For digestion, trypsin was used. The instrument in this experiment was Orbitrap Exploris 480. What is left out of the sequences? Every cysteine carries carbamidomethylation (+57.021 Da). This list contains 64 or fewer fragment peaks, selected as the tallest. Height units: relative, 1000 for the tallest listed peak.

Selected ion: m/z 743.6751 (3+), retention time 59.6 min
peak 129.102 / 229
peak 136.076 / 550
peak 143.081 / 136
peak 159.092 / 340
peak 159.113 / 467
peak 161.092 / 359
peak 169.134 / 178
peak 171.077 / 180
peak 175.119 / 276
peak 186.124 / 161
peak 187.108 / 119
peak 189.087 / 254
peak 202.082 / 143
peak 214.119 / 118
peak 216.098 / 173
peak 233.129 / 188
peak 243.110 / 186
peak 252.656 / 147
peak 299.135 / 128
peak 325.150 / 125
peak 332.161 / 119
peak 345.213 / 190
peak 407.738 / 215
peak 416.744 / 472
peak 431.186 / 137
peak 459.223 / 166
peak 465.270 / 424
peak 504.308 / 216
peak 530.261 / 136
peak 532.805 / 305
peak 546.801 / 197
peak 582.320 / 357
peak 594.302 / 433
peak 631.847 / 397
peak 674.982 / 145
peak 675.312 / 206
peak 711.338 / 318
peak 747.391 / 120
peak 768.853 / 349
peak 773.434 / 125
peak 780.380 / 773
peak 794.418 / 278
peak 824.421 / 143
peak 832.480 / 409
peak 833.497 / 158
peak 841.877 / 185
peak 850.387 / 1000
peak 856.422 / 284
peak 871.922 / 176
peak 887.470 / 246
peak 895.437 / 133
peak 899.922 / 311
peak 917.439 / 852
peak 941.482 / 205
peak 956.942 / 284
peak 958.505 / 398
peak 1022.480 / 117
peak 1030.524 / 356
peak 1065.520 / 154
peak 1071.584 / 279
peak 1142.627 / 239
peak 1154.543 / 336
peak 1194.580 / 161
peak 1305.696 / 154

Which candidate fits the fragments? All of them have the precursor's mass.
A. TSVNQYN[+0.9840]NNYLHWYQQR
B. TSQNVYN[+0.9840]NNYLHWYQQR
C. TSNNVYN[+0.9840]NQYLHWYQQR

B = TSQNVYN[+0.9840]NNYLHWYQQR.

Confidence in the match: 0.85
Alternatives: TSQNVYNN[+0.9840]NYLHWYQQR (confidence 0.10)
Marked peaks (top candidate): 175.12 y1 | 594.30 y4 | 780.38 y5 | 917.44 y6 | 459.22 y6++ | 1030.52 y7 | 711.34 y10++ | 768.85 y11++ | 850.39 y12++ | 899.92 y13++ | 956.94 y14++ | 189.09 b2 | 431.19 b4 | 530.26 b5 | 841.88 y12-NH3++ | 171.08 b2-H2O | 299.14 b3-H2O | 675.31 b6-H2O | 161.09 a2 | 186.12 int NV-CO | 214.12 int NV | 216.10 int SQ | 243.11 int QN | 136.08 immonium Y | 159.09 immonium W